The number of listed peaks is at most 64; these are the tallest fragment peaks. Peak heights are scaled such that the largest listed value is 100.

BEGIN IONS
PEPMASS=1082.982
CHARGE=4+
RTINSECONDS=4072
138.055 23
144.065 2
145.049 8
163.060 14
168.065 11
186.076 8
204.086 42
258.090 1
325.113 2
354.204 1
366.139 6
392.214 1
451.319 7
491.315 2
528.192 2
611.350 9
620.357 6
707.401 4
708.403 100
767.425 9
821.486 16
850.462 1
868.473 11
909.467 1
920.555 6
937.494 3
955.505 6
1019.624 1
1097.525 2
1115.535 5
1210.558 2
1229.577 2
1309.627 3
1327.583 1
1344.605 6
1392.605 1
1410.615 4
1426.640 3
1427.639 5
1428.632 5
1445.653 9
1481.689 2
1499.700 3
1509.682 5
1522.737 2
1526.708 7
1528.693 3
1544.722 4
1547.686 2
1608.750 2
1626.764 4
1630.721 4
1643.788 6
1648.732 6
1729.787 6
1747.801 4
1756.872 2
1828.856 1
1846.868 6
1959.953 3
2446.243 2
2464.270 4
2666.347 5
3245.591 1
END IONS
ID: unidentified
Measured neutral mass: 4327.899 Da

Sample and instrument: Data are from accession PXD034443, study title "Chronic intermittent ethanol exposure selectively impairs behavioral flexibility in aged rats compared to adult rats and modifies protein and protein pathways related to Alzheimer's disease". The biological source of the sample is Rattus norvegicus. Sample conditions: material: hippocampus; time: aged (70 weeks old at start); tmt mix: ethanol gavage and water gavage rats; fraction: 23. Protein digestion was performed with trypsin. MS used: Q Exactive HF.